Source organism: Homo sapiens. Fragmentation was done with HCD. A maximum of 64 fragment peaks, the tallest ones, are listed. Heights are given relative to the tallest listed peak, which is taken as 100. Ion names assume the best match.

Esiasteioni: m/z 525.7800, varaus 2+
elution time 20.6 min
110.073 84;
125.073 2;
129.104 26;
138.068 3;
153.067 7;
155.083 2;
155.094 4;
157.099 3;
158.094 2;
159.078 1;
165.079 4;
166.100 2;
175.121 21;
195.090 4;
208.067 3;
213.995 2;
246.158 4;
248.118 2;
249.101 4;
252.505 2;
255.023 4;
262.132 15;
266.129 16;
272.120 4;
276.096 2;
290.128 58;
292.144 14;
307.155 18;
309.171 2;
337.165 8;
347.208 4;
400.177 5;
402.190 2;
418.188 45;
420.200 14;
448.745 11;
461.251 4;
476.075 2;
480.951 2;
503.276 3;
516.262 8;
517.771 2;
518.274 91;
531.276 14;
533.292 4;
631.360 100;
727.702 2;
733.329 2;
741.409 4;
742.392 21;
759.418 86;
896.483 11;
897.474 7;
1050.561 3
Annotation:
* 175.121 = y1
* 246.158 = y2
* 347.208 = y3
* 461.251 = y4
* 518.274 = y5
* 631.360 = y6
* 759.418 = y7
* 896.483 = y8
* 448.745 = y8^2
* 155.083 = b2
* 292.144 = b3
* 420.200 = b4
* 533.292 = b5
* 158.094 = y1-NH3
* 741.409 = y7-H2O
* 742.392 = y7-NH3
* 402.190 = b4-H2O
* 516.262 = b5-NH3
* 1050.561 = precursor
* 195.090 = int(GH)
* 266.129 = int(HQ)
* 110.073 = imm. H
Putative peptide: PGHQLGNTAR
ID confidence: 0.99
Mods: none
Monoisotopic mass: 1049.5366 Da
Mass error: +8.4 ppm
Intensity explained: 66%
Bond coverage: 8 of 9
Protein: Protein FAM221B (FAM221B, A6H8Z2)
Organism: Homo sapiens